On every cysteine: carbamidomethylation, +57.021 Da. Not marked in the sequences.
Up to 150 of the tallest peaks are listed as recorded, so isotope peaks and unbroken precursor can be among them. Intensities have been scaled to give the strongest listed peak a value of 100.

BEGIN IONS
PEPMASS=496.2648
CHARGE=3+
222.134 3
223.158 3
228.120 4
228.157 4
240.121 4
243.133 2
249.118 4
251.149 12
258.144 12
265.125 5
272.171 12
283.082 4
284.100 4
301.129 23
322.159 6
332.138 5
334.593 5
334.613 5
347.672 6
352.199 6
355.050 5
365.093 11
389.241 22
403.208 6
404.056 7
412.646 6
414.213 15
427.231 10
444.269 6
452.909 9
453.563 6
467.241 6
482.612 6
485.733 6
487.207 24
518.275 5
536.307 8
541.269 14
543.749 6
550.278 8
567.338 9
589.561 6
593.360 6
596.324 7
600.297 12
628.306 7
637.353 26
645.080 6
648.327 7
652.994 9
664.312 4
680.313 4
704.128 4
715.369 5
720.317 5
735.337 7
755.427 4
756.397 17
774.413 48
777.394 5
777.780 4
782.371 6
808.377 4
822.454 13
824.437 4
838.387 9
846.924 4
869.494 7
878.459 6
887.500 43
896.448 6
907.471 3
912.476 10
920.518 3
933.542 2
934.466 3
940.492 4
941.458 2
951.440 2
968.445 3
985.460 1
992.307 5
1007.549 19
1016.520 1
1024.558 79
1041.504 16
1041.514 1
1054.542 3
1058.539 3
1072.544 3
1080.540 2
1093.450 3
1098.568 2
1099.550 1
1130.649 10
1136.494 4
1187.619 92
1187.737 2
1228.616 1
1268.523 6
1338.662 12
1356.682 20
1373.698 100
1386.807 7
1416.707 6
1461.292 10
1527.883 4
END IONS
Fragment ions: y3 +LEK = 389.241 | y4 +F = 536.307 | y5 +T = 637.353 | y6 +H = 774.413 | y7 +L = 887.500 | y8 +H = 1024.558 | y9 +Y = 1187.619 | y10 +W = 1373.698 | b4 = 600.297 | y2-18 = 258.144 | y6-18 = 756.397 | y7-18 = 869.494 | y10-17 = 1356.682 | b7-18^2 = 467.241 | b8-18 = 1080.540 | a2 = 272.171 | internal-LE = 243.133 | internal-HL = 251.149 | internal-YH = 301.129 | internal-LHT = 352.199 | internal-YHL = 414.213 | internal-WYH = 487.207
Candidate peptides:
- LWYHLHTFLEK, probability 99%
PTMs: none | Precursor mass error: -2.9 ppm | Matched intensity: 55% | Bonds covered: 8 of 10 | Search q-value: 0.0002 | From protein: Neuron navigator 1 (Nav1, Q8CH77) | Residues: 1720-1730 | Residues whose order the peaks leave open: L9-K11

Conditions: Origin (species): Mus musculus. The sample: treatment: proximity-dependent biotinylation of Lima1 interactors; extract: anti-biotin antibody enrichment of biotinylated peptides. Digested with trypsin. Which instrument? timsTOF Pro. Multiply charged fragments may be listed at their singly charged m/z, since the data were charge-deconvoluted.